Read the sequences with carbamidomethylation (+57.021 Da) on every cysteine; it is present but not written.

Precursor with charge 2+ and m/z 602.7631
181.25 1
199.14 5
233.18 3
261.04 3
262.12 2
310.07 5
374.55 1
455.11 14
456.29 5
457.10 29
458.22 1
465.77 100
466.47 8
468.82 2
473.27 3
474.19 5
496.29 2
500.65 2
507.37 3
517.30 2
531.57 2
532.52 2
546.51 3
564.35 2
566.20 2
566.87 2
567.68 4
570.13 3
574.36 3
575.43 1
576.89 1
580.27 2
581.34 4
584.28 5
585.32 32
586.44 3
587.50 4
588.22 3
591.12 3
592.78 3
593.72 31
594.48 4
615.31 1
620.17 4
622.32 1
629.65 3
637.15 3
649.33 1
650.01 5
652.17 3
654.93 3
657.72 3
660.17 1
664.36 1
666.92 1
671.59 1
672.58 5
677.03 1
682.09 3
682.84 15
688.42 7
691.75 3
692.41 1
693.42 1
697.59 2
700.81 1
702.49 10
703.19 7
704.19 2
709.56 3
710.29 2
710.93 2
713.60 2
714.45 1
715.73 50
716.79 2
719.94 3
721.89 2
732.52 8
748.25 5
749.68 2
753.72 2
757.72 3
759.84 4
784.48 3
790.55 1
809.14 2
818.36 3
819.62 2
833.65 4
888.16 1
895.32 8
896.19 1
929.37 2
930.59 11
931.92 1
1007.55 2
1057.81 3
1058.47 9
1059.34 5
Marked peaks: no ion series assigned
Candidates, best first: unknown
Observed mass: 1203.512 Da

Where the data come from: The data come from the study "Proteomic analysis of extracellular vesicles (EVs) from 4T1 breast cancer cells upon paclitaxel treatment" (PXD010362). Sample: Mus musculus. What were the spectra measured on? LTQ Orbitrap Elite. Low-resolution MS/MS; allow 0.5 m/z on fragment masses.